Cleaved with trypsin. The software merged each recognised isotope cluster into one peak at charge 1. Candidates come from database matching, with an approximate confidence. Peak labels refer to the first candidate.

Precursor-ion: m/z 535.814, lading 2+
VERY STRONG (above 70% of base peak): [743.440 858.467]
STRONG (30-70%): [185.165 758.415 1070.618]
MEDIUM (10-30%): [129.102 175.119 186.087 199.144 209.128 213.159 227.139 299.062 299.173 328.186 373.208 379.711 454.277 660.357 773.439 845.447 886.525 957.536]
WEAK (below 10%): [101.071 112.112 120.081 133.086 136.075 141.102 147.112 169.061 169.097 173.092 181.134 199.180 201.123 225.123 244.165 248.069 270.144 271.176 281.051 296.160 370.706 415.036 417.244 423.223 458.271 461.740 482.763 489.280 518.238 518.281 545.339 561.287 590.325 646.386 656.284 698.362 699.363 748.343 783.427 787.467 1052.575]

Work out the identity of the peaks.
* 743.440 = y6
* 858.467 = y7
* 1070.618 = p
* 185.165 = a2
* 175.119 = y1
* 213.159 = b2
* 957.536 = y8
* 328.186 = b3
* 545.339 = y4
* 646.386 = y5
* 417.244 = y3

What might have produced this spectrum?
LVDPTKIER - 98%